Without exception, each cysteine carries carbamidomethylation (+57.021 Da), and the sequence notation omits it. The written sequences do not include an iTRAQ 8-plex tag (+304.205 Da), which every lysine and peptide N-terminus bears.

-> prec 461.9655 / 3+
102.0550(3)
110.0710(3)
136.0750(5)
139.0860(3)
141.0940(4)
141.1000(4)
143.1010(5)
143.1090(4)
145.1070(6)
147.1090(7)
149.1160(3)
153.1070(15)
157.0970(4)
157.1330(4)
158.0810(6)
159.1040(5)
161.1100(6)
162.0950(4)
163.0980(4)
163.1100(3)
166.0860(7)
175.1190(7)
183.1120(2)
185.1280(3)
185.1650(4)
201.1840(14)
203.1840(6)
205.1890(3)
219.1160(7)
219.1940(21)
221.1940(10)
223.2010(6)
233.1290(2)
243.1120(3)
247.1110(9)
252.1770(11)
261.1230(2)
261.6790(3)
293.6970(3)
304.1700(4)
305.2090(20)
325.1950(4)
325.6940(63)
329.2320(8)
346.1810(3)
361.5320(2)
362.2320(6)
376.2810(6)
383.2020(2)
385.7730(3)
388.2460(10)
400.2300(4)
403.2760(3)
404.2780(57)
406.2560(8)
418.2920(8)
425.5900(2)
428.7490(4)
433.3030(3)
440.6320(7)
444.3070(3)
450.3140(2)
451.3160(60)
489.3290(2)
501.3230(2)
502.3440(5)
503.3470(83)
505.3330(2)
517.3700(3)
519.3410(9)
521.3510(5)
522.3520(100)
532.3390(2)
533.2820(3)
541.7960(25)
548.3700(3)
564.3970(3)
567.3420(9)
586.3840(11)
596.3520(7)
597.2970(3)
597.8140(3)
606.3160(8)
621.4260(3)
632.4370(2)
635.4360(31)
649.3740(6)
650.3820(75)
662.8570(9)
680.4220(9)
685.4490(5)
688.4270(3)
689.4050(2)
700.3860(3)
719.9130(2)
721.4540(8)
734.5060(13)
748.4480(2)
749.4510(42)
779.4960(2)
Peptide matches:
1. VVM[+15.9949]VLAK [almost certain]
Mods: oxidation on M3
Chemical formula: C49[13C]14H114N14[15N]2O15S
Monoisotopic mass: 1382.8781 Da
Error: -2.5 ppm
Matched intensity: 54%
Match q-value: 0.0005
From protein: TFIIS N-terminal domain-containing protein (PTTT1_LOCUS54188, A0A8J9XAK2)
Observed mass: 1382.875 Da
Peak labels:
mz,ion
451.3160,y1
522.3520,y2
261.6790,y2^2
635.4360,y3
734.5060,y4
404.2780,b1
503.3470,b2
650.3820,b3
749.4510,b4
433.3030,y1-18
586.3840,b3-64
685.4490,b4-64
376.2810,a1
721.4540,a4
440.6320,precursor-64^3
157.1330,internal-LA-28
185.1280,internal-LA
219.1160,internal-VM[+15.9949]-28
247.1110,internal-VM[+15.9949]
305.2090,intact tag

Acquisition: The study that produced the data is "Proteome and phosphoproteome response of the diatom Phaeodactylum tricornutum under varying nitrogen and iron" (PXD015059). Sample from Phaeodactylum tricornutum. Experimental condition: material: cells. Proteolytic enzyme: trypsin. Tandem mass spectra were obtained on LTQ Orbitrap Velos.